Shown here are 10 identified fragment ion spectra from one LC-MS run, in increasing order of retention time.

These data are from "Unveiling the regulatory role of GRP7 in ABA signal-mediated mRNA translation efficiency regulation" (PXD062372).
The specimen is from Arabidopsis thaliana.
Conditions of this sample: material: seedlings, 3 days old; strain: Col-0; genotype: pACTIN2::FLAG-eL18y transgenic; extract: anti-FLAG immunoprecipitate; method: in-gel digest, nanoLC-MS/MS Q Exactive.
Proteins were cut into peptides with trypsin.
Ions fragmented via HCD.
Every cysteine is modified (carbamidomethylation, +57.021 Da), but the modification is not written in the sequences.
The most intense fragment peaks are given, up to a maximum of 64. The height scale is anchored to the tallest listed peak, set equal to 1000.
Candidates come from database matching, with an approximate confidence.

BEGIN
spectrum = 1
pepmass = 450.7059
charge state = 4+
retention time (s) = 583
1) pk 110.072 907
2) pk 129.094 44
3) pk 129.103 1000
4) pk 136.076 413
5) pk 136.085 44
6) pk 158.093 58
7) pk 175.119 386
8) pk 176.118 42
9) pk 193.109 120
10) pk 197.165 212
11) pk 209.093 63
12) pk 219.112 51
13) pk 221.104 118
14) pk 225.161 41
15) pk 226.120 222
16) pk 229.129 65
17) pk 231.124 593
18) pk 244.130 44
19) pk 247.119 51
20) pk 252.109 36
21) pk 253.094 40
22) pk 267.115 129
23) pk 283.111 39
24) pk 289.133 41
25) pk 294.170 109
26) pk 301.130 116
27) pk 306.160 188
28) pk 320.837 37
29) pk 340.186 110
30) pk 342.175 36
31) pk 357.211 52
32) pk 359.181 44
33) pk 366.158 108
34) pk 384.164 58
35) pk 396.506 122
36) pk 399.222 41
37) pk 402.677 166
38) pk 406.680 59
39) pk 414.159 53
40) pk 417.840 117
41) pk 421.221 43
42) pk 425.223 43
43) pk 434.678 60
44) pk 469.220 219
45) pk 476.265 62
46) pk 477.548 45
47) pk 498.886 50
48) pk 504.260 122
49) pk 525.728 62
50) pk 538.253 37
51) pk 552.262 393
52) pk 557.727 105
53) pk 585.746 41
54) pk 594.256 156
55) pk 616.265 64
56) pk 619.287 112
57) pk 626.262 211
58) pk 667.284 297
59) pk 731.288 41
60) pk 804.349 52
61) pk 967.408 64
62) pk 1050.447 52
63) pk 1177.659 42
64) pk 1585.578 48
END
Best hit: KIDKHM[Oxidation]YHDM[Oxidation]YMR (99%)
Formula: C77H118N22O22S3; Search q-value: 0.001
Assigned peaks: Imm-H = 110.072; Imm-Y = 136.076; y1-NH3 = 158.093; y1 = 175.119; b2-NH3 = 225.161; y2-NH3 = 289.133; y2 = 306.160; b3-NH3 = 340.186; b3 = 357.211; y6-CH4SO++ = 402.677; y6++ = 434.678; y3 = 469.220; b11+++ = 498.886; y4-CH4SO = 552.262; y4 = 616.265; y5-CH4SO = 667.284; y5 = 731.288; b12-H2O++ = 804.349; y7-CH4SO = 967.408

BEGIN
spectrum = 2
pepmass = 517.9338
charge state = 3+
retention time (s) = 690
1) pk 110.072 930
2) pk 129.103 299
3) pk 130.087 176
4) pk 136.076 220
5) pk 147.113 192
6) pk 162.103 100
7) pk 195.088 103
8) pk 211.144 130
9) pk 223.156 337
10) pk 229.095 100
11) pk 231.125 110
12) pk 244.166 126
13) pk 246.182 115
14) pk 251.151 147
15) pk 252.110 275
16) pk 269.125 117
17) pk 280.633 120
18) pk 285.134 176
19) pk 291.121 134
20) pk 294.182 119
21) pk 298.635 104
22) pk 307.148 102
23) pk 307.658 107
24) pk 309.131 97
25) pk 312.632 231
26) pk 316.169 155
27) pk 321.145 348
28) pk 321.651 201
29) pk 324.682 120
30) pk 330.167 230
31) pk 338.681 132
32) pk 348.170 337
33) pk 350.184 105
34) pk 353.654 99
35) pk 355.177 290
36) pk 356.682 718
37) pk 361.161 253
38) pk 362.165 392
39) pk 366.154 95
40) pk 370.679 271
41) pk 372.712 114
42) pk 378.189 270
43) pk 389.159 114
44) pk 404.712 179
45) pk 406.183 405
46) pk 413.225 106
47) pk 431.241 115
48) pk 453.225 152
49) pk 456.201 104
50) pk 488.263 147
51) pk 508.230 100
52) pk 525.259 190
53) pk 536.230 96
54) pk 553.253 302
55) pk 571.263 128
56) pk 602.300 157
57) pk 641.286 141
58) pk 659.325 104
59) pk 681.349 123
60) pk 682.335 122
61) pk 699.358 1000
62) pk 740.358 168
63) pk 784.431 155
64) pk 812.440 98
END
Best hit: M[Oxidation]KHNNVIPNGHFK (99%)
Formula: C68H106N22O18S; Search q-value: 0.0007
Assigned peaks: Imm-H = 110.072; y1-H2O = 129.103; y1-NH3 = 130.087; y1 = 147.113; internal PNG = 269.125; y2 = 294.182; internal NGH = 309.131; b5-NH3++ = 312.632; b5++ = 321.145; y6++ = 350.184; b6-NH3++ = 362.165; internal HNN = 366.154; b6++ = 370.679; internal PNGH = 406.183; y3 = 431.241; internal NGHF = 456.201; y4 = 488.263; internal PNGHF = 553.253; y5 = 602.300; b5 = 641.286; y6-NH3 = 682.335; y6 = 699.358; b6 = 740.358; y7 = 812.440

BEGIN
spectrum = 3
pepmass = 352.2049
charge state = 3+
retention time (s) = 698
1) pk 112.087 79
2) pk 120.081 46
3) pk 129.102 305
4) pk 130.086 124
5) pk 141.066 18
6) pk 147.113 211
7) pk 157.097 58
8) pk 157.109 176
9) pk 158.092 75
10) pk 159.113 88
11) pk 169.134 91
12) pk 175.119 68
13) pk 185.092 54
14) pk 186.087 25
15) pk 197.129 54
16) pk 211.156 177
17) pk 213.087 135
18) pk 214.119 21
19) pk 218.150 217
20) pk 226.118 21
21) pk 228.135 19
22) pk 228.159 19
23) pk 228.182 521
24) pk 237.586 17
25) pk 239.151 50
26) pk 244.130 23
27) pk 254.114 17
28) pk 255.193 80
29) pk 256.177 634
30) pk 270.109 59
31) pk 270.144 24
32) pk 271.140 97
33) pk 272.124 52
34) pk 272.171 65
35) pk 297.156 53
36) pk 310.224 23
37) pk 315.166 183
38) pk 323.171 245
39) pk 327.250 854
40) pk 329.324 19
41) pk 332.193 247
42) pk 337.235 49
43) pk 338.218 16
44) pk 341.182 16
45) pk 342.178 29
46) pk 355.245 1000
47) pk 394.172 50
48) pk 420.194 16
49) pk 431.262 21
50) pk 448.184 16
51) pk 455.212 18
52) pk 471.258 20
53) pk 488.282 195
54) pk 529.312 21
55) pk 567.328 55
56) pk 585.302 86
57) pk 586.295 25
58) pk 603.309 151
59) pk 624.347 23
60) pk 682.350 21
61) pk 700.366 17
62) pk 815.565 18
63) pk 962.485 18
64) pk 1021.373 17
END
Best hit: RVVPDGVNAK (99%)
Formula: C45H79N15O14; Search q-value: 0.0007
Assigned peaks: Imm-R-NH3 = 112.087; b2-NH3++ = 120.081; y1-H2O = 129.102; y1-NH3 = 130.086; y1 = 147.113; internal GV = 157.097; internal NA-CO = 158.092; internal VP-CO = 169.134; internal PD-CO = 185.092; internal NA = 186.087; internal VP = 197.129; internal PD = 213.087; internal VN = 214.119; y2 = 218.150; a2 = 228.182; b2-NH3 = 239.151; b2 = 256.177; internal PDG = 270.109; internal GVN = 271.140; internal DGV = 272.124; y3-NH3 = 315.166; a3 = 327.250; y3 = 332.193; b3-H2O = 337.235; b3-NH3 = 338.218; internal GVNA = 342.178; b3 = 355.245; y4 = 431.262; y5-NH3 = 471.258; y5 = 488.282; b5 = 567.328; y6-H2O = 585.302; y6 = 603.309; b6 = 624.347; y7-H2O = 682.350; y7 = 700.366

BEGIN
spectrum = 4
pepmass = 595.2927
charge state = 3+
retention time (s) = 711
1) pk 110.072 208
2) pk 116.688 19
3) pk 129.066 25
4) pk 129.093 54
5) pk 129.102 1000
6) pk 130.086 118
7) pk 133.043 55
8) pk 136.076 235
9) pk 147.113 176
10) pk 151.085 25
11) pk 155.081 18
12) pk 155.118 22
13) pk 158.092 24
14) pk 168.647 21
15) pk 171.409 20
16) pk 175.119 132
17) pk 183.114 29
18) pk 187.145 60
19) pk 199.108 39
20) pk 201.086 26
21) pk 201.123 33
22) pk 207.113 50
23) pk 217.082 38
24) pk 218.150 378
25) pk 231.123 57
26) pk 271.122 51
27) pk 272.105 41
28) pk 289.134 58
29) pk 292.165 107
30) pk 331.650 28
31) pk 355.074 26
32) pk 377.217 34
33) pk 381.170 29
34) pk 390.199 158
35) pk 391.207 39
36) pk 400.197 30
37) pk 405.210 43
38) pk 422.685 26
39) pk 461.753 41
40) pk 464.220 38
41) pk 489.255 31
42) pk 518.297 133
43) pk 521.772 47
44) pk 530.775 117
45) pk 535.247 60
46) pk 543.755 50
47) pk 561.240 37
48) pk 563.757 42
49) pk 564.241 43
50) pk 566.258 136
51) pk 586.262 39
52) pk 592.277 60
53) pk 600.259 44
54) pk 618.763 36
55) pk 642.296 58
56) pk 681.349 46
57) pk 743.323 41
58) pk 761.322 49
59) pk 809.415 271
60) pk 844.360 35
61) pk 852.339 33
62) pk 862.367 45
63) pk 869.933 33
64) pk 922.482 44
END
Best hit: CKANSEATLGAYKGDAK (99%)
Formula: C74H122N22O27S; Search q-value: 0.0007; Species: Arabidopsis thaliana
Assigned peaks: internal GA = 129.066; y1-H2O = 129.102; y1-NH3 = 130.086; a1 = 133.043; Imm-Y = 136.076; y1 = 147.113; internal EA = 201.086; y2-NH3 = 201.123; internal SE = 217.082; y2 = 218.150; b2-H2O = 271.122; b2-NH3 = 272.105; b2 = 289.134; internal YK = 292.165; b7++ = 381.170; y4 = 390.199; y8++ = 405.210; b8-H2O++ = 422.685; y9++ = 461.753; y5 = 518.297; b11-NH3++ = 543.755; b5 = 561.240; y6 = 681.349; b7-H2O = 743.323; b7 = 761.322; y8 = 809.415; b8-H2O = 844.360; b8 = 862.367; y9 = 922.482

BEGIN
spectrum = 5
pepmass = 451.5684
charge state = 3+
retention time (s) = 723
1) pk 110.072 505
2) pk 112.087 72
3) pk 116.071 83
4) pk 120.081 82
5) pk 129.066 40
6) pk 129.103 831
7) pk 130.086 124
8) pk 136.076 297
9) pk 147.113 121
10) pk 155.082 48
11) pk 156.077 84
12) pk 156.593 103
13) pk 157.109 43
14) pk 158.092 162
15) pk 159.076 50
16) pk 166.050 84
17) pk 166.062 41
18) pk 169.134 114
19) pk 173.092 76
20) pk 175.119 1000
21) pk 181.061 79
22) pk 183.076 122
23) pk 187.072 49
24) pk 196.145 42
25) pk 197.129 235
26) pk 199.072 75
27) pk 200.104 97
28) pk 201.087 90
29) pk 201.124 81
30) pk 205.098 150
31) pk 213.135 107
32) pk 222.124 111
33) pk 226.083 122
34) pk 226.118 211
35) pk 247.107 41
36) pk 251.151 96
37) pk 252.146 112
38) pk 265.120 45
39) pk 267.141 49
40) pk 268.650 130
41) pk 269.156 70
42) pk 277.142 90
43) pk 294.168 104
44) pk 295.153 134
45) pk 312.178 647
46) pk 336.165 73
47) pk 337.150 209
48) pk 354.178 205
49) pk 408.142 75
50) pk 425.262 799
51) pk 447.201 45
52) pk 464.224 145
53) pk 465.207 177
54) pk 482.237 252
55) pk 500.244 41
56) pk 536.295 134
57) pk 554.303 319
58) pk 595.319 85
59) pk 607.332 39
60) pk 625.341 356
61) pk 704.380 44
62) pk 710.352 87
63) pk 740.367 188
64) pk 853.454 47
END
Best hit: ENKQLDAEIHR (99%)
Formula: C56H93N19O20; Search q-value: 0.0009
Assigned peaks: Imm-H = 110.072; Imm-R-NH3 = 112.087; y2++ = 156.593; y1-H2O = 157.109; y1-NH3 = 158.092; internal DA-CO = 159.076; internal AE-CO = 173.092; y1 = 175.119; internal AE-H2O = 183.076; internal DA = 187.072; internal AE = 201.087; y3++ = 213.135; b2-H2O = 226.083; internal IH = 251.151; y4-H2O++ = 268.650; y2-H2O = 294.168; y2-NH3 = 295.153; y2 = 312.178; b3-H2O = 354.178; y3 = 425.262; b4-H2O = 482.237; b4 = 500.244; y4-H2O = 536.295; y4 = 554.303; b5-H2O = 595.319; y5-H2O = 607.332; y5 = 625.341; b6-H2O = 710.352; y6 = 740.367; y7 = 853.454

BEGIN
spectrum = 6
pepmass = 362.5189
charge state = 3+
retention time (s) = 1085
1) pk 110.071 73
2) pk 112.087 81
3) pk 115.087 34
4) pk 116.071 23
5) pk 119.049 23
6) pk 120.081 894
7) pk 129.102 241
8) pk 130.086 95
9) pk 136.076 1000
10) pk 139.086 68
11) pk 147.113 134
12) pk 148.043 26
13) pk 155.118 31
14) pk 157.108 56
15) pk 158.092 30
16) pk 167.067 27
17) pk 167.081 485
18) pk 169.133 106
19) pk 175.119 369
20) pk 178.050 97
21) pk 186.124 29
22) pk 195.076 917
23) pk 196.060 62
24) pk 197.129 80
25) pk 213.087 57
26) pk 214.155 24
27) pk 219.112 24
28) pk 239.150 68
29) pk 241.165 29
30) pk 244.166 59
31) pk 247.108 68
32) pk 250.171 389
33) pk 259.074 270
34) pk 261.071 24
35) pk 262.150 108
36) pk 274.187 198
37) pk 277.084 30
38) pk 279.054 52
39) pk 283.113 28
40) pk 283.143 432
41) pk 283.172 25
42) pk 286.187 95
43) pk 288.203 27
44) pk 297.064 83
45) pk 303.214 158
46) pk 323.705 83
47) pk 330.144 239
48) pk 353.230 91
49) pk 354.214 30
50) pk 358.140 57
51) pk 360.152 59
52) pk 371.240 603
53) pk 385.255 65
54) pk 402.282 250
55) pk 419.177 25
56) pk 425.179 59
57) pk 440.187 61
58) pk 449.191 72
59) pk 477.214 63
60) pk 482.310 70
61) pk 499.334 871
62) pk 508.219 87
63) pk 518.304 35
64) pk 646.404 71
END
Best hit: EM[Oxidation]YFPVRK (99%)
Formula: C50H76N12O13S; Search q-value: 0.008
Assigned peaks: Imm-R-NH3 = 112.087; Imm-F = 120.081; y1-H2O = 129.102; y1-NH3 = 130.086; Imm-Y = 136.076; y1 = 147.113; internal PV-CO = 169.133; internal PV = 197.129; b2-CH4SO = 213.087; y4++ = 250.171; b2-H2O = 259.074; b2 = 277.084; y2-NH3 = 286.187; y2 = 303.214; y5++ = 323.705; internal PVR = 353.230; y3-NH3 = 385.255; y3 = 402.282; y4-NH3 = 482.310; y4 = 499.334; y5 = 646.404

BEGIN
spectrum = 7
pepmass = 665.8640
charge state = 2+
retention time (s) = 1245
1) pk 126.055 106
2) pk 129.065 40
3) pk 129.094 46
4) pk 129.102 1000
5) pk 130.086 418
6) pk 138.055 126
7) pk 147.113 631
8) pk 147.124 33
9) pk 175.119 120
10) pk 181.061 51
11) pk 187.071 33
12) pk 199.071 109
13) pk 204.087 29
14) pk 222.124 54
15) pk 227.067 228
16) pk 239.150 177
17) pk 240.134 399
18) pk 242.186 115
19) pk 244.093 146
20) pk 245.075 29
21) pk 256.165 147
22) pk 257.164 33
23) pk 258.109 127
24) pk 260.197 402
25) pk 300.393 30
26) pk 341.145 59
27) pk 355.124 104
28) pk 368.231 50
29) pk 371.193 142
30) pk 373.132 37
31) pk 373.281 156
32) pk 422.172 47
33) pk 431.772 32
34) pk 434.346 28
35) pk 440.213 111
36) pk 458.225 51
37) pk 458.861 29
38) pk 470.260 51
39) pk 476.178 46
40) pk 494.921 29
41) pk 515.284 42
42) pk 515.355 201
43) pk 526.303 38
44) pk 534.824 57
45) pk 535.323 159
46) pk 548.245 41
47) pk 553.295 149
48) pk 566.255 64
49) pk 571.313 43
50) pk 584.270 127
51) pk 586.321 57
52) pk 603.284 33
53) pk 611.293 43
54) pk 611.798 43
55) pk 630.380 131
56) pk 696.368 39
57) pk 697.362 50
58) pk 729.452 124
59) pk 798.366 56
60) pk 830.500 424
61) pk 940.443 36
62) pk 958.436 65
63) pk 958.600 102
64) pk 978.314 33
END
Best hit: EDQKTVDAALIK (99%)
Formula: C57H99N15O21; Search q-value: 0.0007
Assigned peaks: y1-H2O = 129.102; y1-NH3 = 130.086; y1 = 147.113; internal DA = 187.071; b2-H2O = 227.067; y2-H2O = 242.186; internal DQ = 244.093; b2 = 245.075; internal AAL = 256.165; internal DAA = 258.109; y2 = 260.197; b3-H2O = 355.124; internal DAAL = 371.193; b3 = 373.132; y3 = 373.281; y5 = 515.355; y10-H2O++ = 534.824; y10-NH3++ = 535.323; b5-H2O = 584.270; y6 = 630.380; y7 = 729.452; b7-H2O = 798.366; y8 = 830.500; b9-H2O = 940.443; b9 = 958.436; y9 = 958.600

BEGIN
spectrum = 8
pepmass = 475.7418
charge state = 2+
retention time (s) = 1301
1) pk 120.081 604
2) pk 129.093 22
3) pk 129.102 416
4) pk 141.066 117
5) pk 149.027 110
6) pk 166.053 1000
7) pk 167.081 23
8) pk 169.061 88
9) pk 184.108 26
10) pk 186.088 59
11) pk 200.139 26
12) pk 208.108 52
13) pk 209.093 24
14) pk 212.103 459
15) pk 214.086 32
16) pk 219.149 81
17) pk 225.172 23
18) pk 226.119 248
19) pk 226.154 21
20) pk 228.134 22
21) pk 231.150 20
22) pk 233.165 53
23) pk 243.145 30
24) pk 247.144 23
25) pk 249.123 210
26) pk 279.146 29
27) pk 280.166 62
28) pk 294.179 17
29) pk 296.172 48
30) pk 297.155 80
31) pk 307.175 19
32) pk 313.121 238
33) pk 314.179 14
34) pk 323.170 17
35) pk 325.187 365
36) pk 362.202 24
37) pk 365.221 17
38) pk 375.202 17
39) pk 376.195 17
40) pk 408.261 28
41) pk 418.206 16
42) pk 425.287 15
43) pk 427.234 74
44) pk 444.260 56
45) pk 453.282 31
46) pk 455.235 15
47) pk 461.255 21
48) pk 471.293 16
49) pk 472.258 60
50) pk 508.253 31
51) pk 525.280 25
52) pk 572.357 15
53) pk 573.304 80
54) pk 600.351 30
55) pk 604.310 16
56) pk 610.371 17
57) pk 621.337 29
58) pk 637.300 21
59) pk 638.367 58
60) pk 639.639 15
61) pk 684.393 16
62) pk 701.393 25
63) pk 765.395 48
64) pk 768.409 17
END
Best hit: ANKPNLFM[Oxidation] (98%)
Formula: C42H67N11O12S; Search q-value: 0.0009
Assigned peaks: Imm-F = 120.081; y1 = 166.053; b2-NH3 = 169.061; internal PN-CO = 184.108; b2 = 186.088; internal NL-CO = 200.139; internal PN = 212.103; internal KP = 226.154; internal NL = 228.134; internal NK = 243.145; y2-CH4SO = 249.123; b3-H2O = 296.172; b3-NH3 = 297.155; y2 = 313.121; b3 = 314.179; internal PNL = 325.187; internal NLF = 375.202; internal KPNL = 453.282; internal PNLF = 472.258; b5-NH3 = 508.253; b5 = 525.280; y5-CH4SO = 573.304; a6 = 610.371; b6-NH3 = 621.337; y5 = 637.300; b6 = 638.367; y6-CH4SO = 701.393; y6 = 765.395; b7-NH3 = 768.409

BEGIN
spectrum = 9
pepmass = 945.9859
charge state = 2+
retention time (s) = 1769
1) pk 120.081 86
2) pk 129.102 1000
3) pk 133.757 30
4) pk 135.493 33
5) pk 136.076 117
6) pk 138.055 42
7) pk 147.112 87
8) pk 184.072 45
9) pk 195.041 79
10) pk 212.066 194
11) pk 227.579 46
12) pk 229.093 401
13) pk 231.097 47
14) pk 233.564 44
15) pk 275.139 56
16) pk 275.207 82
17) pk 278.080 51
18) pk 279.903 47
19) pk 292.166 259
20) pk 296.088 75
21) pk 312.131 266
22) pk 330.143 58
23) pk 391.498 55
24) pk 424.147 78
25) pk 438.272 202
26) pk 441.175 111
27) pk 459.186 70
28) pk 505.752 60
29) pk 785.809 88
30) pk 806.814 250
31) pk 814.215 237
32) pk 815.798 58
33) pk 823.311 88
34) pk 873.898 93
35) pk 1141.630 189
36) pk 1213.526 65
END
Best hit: NNTEYKVEAFSAVYKK (90%)
Formula: C86H131N21O27; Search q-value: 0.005; Species: Arabidopsis thaliana
Assigned peaks: Imm-F = 120.081; y1-H2O = 129.102; Imm-Y = 136.076; y1 = 147.112; b2-NH3 = 212.066; b2 = 229.093; y2 = 275.207; b3-H2O = 312.131; b3 = 330.143; y3 = 438.272; b4-H2O = 441.175; b4 = 459.186; y10 = 1141.630

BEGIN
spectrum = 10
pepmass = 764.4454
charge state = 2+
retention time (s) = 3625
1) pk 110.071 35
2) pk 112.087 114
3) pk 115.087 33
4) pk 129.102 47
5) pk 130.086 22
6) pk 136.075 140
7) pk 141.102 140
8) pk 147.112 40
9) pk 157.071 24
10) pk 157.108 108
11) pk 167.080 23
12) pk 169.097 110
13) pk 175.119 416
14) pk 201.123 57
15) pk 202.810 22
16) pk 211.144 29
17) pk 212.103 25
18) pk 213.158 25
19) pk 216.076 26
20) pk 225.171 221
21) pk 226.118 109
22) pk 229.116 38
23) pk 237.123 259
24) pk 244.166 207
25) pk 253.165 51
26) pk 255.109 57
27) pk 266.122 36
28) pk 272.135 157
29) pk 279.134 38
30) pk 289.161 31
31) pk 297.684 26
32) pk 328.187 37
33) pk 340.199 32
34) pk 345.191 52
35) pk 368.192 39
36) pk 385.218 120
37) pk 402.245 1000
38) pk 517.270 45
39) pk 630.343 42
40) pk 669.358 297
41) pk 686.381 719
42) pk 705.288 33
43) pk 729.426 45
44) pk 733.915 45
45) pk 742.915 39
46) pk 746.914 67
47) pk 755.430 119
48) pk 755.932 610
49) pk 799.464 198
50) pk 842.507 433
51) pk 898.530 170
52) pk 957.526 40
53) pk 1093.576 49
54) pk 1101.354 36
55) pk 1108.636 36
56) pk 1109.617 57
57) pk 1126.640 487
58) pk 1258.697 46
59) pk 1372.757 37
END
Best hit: RLSLTDIVIDINR (99%)
Formula: C66H118N20O21; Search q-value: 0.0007
Assigned peaks: Imm-R-NH3 = 112.087; y1-H2O = 157.108; y1 = 175.119; internal LS = 201.123; internal IV = 213.158; internal DI = 229.116; b2-NH3 = 253.165; y2-NH3 = 272.135; y2 = 289.161; internal DIV = 328.187; b3-NH3 = 340.199; y3-NH3 = 385.218; y3 = 402.245; y4 = 517.270; b6-NH3 = 669.358; b6 = 686.381; y6 = 729.426; p-NH3++ = 755.932; b7 = 799.464; y7 = 842.507; b8 = 898.530; y8 = 957.526; b10-H2O = 1108.636; b10-NH3 = 1109.617; b10 = 1126.640; y11 = 1258.697